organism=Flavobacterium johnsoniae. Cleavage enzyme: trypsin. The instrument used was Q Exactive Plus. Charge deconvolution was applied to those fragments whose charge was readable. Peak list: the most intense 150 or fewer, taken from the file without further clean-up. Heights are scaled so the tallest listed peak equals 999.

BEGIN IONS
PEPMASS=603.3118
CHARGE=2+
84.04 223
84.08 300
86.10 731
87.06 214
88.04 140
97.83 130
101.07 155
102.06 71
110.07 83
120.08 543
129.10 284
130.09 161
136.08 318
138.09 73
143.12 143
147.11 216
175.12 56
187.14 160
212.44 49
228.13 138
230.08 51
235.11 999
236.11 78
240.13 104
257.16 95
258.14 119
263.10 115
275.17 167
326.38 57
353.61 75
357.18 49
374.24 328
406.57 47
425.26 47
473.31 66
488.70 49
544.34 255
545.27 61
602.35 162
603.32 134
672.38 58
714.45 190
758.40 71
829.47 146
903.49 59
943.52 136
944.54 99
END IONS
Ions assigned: nothing assigned
Shortlist: unassigned
Neutral mass: 1204.609 Da